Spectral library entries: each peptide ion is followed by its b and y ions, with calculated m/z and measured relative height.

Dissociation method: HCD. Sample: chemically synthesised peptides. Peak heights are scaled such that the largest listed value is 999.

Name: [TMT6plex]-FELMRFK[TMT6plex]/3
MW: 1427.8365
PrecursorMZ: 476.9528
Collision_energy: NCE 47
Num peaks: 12
340.226 20 y3^2
376.276 410 y1
377.239 370 b1
405.747 20 y4^2
453.757 30 b5^2
462.289 50 y5^2
506.281 999 b2
523.344 370 y2
526.810 30 y6^2
619.365 330 b3
750.406 80 b4
810.486 10 y4

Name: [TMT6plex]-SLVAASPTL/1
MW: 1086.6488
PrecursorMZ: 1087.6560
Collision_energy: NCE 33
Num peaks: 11
233.150 20 y2
317.202 170 b1
330.202 110 y3
417.234 30 y4
430.286 450 b2
529.355 739 b3
600.392 879 b4
671.429 999 b5
758.461 929 b6
855.514 20 b7
956.561 70 b8

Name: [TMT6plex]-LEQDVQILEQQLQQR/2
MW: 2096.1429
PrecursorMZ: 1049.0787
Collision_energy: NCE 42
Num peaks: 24
175.119 360 y1
303.178 100 y2
343.254 470 b1
431.236 100 y3
472.297 480 b2
544.320 110 y4
600.355 160 b3
672.379 70 y5
715.382 999 b4
800.437 230 y6
814.451 280 b5
929.480 90 y7
942.509 460 b6
1042.564 120 y8
1055.593 190 b7
1155.648 70 y9
1168.677 60 b8
1283.707 60 y10
1297.720 40 b9
1382.775 160 y11
1425.779 10 b10
1497.802 30 y12
1625.861 20 y13
1754.903 20 y14

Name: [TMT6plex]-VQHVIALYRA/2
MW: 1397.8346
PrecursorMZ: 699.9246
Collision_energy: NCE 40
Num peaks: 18
246.156 65 y2
329.239 856 b1
403.758 415 b5^2
409.219 117 y3
439.276 804 b6^2
457.297 753 b2
522.303 221 y4
593.341 260 y5
594.356 999 b3
655.401 324 b9^2
693.424 545 b4
706.425 402 y6
805.493 298 y7
806.509 415 b5
877.546 182 b6
942.552 454 y8
990.630 143 b7
1070.611 454 y9

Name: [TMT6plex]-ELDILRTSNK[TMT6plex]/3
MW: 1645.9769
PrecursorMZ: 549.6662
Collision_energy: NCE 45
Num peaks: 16
359.213 220 b1
376.276 120 y1
417.753 20 y5^2
472.297 120 b2
474.295 20 y6^2
485.300 20 b6^2
490.319 110 y2
530.837 140 y7^2
577.351 160 y3
579.340 10 b8^2
587.324 999 b3
636.361 20 b9^2
644.893 40 y9^2
678.398 180 y4
700.408 250 b4
813.492 80 b5

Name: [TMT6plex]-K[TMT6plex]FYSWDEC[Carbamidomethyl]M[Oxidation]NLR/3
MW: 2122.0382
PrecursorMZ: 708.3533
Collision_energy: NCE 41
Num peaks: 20
175.119 490 y1
288.203 90 y2
294.218 260 b1^2
367.752 250 b2^2
402.246 110 y3
449.284 270 b3^2
492.800 290 b4^2
585.839 120 b5^2
587.428 110 b1
643.353 999 b6^2
707.874 400 b7^2
709.312 10 y5
734.497 60 b2
787.889 120 b8^2
838.355 20 y6
897.560 60 b3
984.592 70 b4
1170.671 10 b5
1285.698 60 b6
1414.741 20 b7

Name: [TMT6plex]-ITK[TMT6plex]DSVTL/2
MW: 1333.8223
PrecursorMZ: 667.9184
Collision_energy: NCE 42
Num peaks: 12
132.102 30 y1
233.150 80 y2
343.254 300 b1
444.302 100 b2
458.797 999 b4^2
502.313 440 b5^2
551.847 120 b6^2
602.371 50 b7^2
891.535 30 y6
916.587 50 b4
992.583 80 y7
1003.619 20 b5